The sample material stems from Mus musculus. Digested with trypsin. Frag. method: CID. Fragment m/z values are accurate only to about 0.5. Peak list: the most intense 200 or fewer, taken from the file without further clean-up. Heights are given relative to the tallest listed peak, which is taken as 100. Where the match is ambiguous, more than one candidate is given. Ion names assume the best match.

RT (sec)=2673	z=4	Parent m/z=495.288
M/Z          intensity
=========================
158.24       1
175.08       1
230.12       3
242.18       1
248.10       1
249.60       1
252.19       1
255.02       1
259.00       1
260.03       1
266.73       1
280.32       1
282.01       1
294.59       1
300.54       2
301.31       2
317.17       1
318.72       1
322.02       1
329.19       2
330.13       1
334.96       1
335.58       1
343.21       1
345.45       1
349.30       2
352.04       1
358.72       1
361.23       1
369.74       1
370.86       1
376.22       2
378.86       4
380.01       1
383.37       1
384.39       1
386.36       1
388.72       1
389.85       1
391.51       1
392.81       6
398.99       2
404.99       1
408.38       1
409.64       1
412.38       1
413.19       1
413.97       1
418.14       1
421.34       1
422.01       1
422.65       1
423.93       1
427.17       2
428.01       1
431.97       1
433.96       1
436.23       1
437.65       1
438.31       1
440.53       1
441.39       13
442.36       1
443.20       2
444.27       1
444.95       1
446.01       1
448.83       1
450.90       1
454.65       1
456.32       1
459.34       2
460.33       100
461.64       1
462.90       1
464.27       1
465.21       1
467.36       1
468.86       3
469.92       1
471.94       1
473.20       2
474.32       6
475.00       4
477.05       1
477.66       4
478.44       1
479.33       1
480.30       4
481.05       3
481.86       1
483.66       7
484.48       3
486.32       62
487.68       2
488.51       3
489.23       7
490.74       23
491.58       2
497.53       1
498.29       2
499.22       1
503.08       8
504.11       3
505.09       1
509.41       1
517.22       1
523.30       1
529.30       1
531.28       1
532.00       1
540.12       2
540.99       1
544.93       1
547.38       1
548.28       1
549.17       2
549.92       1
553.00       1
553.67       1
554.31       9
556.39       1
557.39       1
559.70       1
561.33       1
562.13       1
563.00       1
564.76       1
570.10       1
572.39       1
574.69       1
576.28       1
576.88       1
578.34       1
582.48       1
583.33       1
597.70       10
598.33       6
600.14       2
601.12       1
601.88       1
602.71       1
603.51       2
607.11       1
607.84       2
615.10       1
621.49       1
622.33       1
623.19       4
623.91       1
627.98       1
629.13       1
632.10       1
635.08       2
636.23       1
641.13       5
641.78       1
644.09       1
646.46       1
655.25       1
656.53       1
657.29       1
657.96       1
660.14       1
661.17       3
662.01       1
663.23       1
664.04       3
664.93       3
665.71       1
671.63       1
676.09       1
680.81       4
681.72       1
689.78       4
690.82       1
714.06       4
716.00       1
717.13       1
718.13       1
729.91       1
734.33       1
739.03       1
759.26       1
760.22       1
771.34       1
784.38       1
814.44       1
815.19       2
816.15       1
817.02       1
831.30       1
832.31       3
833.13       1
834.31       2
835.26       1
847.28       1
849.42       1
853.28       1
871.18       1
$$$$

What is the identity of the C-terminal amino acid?
Lysine (K).

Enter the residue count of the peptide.
13 amino acid residues.

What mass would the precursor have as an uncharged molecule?
Taking the proton mass 1.00728 off the m/z and then multiplying by 4 gives 1977.123 Da.

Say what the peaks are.
441.39 (y5++); 554.31 (y7++ +LL); 460.33 (y10+++ +PSS); 503.08 (b2 +(+229.16)-IC(+57.02)); 597.70 (b9++ or y8++); 490.74 (precursor-H2O++++); 504.11 (b2 13C)

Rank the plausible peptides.
  (+229.16)-IC(+57.02)PPSSLLPHDRK(+229.16), probability 0.99

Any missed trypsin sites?
The chain stayed uncut after R12, which makes 1.

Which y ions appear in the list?
y5, y7 and y10.

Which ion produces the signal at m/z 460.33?
The annotation at m/z 460.33 is y10+++, which stands for the last 10 residues (PSSLLPHDRK), charge 3+.

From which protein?
BTB/POZ domain-containing protein KCTD16 (Kctd16, Q5DTY9), residues 150 to 162.